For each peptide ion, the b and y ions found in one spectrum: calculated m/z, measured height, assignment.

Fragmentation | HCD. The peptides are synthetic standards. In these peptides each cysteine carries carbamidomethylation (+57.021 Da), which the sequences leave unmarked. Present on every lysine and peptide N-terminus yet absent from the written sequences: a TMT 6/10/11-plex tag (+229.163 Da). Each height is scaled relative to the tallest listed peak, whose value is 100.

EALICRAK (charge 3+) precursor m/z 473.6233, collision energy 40
> 1060.650 2.0 (y7+)
> 989.613 1.0 (y6+)
> 876.529 4.0 (y5+)
> 816.449 7.0 (b5+)
> 763.445 4.0 (y4+)
> 656.418 29.0 (b4+)
> 603.414 1.0 (y3+)
> 543.334 100.0 (b3+)
> 530.829 23.0 (y7++)
> 522.297 2.0 (b7++)
> 495.310 4.0 (y6++)
> 486.779 9.0 (b6++)
> 447.313 54.0 (y2+)
> 438.768 4.0 (y5++)
> 430.250 79.0 (b2+)
> 382.226 3.0 (y4++)
> 376.276 67.0 (y1+)
> 359.213 30.0 (b1+)
> 302.211 4.0 (y3++)

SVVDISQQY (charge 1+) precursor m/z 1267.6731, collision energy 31
> 1086.599 10.0 (b8+)
> 958.541 13.0 (b7+)
> 830.482 18.0 (b6+)
> 743.450 28.0 (b5+)
> 630.366 100.0 (b4+)
> 515.339 17.0 (b3+)
> 416.271 18.0 (b2+)
> 317.202 9.0 (b1+)
> 310.140 1.0 (y2+)

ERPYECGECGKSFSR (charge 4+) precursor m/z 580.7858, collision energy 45
> 1250.567 6.0 (b8+)
> 904.473 9.5 (b5+)
> 854.885 11.9 (y12++)
> 773.353 11.9 (y11++)
> 734.313 6.0 (b10++)
> 716.008 7.1 (b14+++)
> 708.832 19.0 (y10++)
> 705.803 9.5 (b9++)
> 637.975 9.5 (b12+++)
> 628.816 19.0 (y9++)
> 625.787 33.3 (b8++)
> 608.964 8.3 (b11+++)
> 600.306 8.3 (y8++)
> 561.266 25.0 (b7++)
> 535.784 19.0 (y7++)
> 532.755 15.5 (b6++)
> 515.314 8.3 (b2+)
> 496.251 22.6 (y4+)
> 455.769 10.7 (y6++)
> 452.740 19.0 (b5++)
> 409.219 13.1 (y3+)
> 388.219 7.1 (b4++)
> 359.213 28.6 (b1+)
> 262.151 16.7 (y2+)
> 258.161 15.5 (b2++)
> 175.119 100.0 (y1+)

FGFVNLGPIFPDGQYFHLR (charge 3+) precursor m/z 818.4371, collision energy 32
> 1546.780 2.0 (y13+)
> 1489.759 5.0 (y12+)
> 1392.706 2.0 (y11+)
> 1321.751 5.0 (b10+)
> 1279.622 20.0 (y10+)
> 1174.682 12.0 (b9+)
> 1132.553 97.0 (y9+)
> 1061.598 2.0 (b8+)
> 1035.501 11.0 (y8+)
> 964.545 100.0 (b7+)
> 920.474 30.0 (y7+)
> 907.524 34.0 (b6+)
> 794.440 71.0 (b5+)
> 773.894 2.0 (y13++)
> 745.383 9.0 (y12++)
> 735.394 11.0 (y5+)
> 680.397 24.0 (b4+)
> 640.315 25.0 (y10++)
> 581.328 22.0 (b3+)
> 572.330 7.0 (y4+)
> 566.780 44.0 (y9++)
> 518.254 3.0 (y8++)
> 460.741 6.0 (y7++)
> 434.260 3.0 (b2+)
> 425.262 9.0 (y3+)
> 377.239 5.0 (b1+)
> 288.203 6.0 (y2+)
> 175.119 7.0 (y1+)

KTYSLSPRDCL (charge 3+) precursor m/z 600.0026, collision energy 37
> 1211.573 14.0 (y10+)
> 1138.687 4.0 (b6+)
> 1110.525 11.0 (y9+)
> 1051.655 3.0 (b5+)
> 947.461 21.0 (y8+)
> 938.571 4.0 (b4+)
> 860.429 10.0 (y7+)
> 851.539 1.0 (b3+)
> 747.345 19.0 (y6+)
> 696.424 1.0 (b8++)
> 660.313 18.0 (y5+)
> 618.374 7.0 (b7++)
> 587.428 5.0 (b1+)
> 569.847 100.0 (b6++)
> 563.261 2.0 (y4+)
> 526.331 53.0 (b5++)
> 469.789 65.0 (b4++)
> 426.273 31.0 (b3++)
> 407.159 1.0 (y3+)
> 344.742 29.0 (b2++)
> 294.218 25.0 (b1++)
> 292.133 13.0 (y2+)
> 132.102 8.0 (y1+)

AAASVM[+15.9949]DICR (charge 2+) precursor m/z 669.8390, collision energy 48
> 891.444 1.0 (b7+)
> 629.382 21.0 (b5+)
> 563.261 11.0 (y4+)
> 530.314 78.0 (b4+)
> 448.234 89.0 (y3+)
> 443.282 65.0 (b3+)
> 372.244 75.0 (b2+)
> 335.150 22.0 (y2+)
> 301.207 82.0 (b1+)
> 175.119 100.0 (y1+)

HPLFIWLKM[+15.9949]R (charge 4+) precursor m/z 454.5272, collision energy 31
> 837.518 3.1 (b5+)
> 724.936 2.1 (y9++)
> 724.434 9.3 (b4+)
> 676.410 14.4 (y8++)
> 619.868 60.8 (y7++)
> 577.366 13.4 (b3+)
> 546.333 25.8 (y6++)
> 489.791 28.9 (y5++)
> 483.626 7.2 (y9+++)
> 464.282 4.1 (b2+)
> 419.263 2.1 (b5++)
> 396.752 6.2 (y4++)
> 367.229 100.0 (b1+)
> 362.721 11.3 (b4++)
> 289.187 15.5 (b3++)
> 232.645 6.2 (b2++)
> 184.118 7.2 (b1++)
> 175.119 5.2 (y1+)

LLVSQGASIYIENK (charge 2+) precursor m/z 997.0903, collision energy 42
> 1261.735 1.0 (b10+)
> 1223.683 1.0 (y9+)
> 1098.672 2.0 (b9+)
> 1095.625 2.0 (y7+)
> 1008.593 1.0 (y6+)
> 985.588 10.0 (b8+)
> 898.556 6.0 (b7+)
> 895.509 8.0 (y5+)
> 827.519 8.0 (b6+)
> 770.497 6.0 (b5+)
> 732.445 7.0 (y4+)
> 642.439 12.0 (b4+)
> 619.361 15.0 (y3+)
> 555.407 31.0 (b3+)
> 490.319 23.0 (y2+)
> 456.338 79.0 (b2+)
> 376.276 22.0 (y1+)
> 343.254 100.0 (b1+)

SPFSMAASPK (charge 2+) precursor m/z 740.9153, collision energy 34
> 1164.628 18.0 (y9+)
> 1067.576 4.0 (y8+)
> 1008.502 16.0 (b8+)
> 921.470 25.0 (b7+)
> 920.507 12.0 (y7+)
> 850.433 28.0 (b6+)
> 833.475 10.0 (y6+)
> 779.396 23.0 (b5+)
> 702.435 19.0 (y5+)
> 648.355 24.0 (b4+)
> 631.398 21.0 (y4+)
> 561.323 10.0 (b3+)
> 560.361 30.0 (y3+)
> 473.328 100.0 (y2+)
> 414.255 1.0 (b2+)
> 376.276 25.0 (y1+)
> 317.202 56.0 (b1+)